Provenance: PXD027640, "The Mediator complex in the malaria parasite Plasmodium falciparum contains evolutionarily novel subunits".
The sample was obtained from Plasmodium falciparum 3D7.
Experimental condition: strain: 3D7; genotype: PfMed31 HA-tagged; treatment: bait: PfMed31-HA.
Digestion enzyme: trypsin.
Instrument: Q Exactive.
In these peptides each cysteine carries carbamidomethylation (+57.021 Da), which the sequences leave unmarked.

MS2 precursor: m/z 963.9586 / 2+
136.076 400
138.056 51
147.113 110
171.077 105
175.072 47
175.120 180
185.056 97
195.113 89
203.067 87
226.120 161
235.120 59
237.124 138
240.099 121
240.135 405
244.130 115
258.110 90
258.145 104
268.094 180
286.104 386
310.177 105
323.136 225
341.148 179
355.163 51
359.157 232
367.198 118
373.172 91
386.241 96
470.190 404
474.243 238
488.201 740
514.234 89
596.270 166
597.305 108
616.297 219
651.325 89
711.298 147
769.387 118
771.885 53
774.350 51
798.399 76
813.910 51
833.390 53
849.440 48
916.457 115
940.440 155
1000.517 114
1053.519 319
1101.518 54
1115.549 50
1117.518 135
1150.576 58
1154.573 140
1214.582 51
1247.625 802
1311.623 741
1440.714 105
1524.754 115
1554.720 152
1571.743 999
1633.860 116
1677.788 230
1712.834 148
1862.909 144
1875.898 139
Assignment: DDKEKPPHFTAFM[Oxidation]GYK - firm, 98%
Elemental formula: C88H127N21O26S | Precursor mass error: +2.3 ppm | Share of listed intensity explained: 47% | Bonds covered: 9 of 15 | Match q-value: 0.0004 | Protein's organism: Plasmodium falciparum | Order not shown by the fragments: D1-K3, H8-F9, T10-F12
Identified fragments: y11-CH4SO 1247.625 | y11 1311.623 | b4 488.201 | b4-H2O 470.190 | imm. Y 136.076 | y9-CH4SO 1053.519 | b3 359.157 | b5 616.297 | b3-H2O 341.148 | y9 1117.518 | y7-CH4SO 769.387 | y3 367.198 | y8-CH4SO 916.457 | y1 147.113 | y5-CH4SO 597.305 | y2 310.177 | KEK internal 386.241 | DKE internal 373.172 | y4 514.234 | PPHFTA internal 651.325 | a2 203.067 | y10-CH4SO 1150.576 | y7 833.390 | DKE-H2O internal 355.163